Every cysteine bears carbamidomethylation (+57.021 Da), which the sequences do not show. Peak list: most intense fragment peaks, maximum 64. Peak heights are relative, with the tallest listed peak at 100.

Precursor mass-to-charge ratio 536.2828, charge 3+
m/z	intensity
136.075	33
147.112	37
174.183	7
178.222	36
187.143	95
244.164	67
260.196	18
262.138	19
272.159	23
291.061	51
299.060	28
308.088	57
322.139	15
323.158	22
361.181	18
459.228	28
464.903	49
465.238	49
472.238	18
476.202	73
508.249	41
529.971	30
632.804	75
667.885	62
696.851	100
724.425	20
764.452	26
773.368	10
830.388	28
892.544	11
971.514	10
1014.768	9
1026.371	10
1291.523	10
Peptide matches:
1) TIKGYTLGQHFEGR (99%)
Molecular formula: C72H111N21O21
Mass error: +0.1 ppm
Matched intensity: 48%
Cleavages seen: 8 of 13
Source protein: Pyruvate dehydrogenase E1 component (aceE, A0R0B0)
Taxon: Mycolicibacterium smegmatis
Assignments: 136.08 immonium Y, 187.14 a2, 272.16 internal-TLG, 322.14 internal-GYT, 323.16 y5²⁺, 361.18 y3, 464.90 y12³⁺, 465.24 y12³⁺ 13C, 472.24 y8²⁺, 508.25 y4, 632.80 y11²⁺, 696.85 y12²⁺, 773.37 y6, 830.39 y7

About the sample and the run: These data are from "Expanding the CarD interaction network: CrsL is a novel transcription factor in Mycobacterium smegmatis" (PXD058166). The sample originates from Mycolicibacterium smegmatis. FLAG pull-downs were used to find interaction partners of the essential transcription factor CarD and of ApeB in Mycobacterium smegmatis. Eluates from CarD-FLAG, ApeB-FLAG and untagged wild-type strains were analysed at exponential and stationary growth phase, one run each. The sample: material: cells; genotype: CarD-FLAG; treatment: anhydrotetracycline induction; dose: 1 ng/mL anhydrotetracycline; time: stationary phase (24 h); medium: Middlebrook 7H9 with 0.2% glycerol and 0.05% Tween 80; extract: anti-FLAG immunoprecipitation eluate. Digested with trypsin. Recorded with HCD fragmentation (instrument: Orbitrap Fusion Lumos).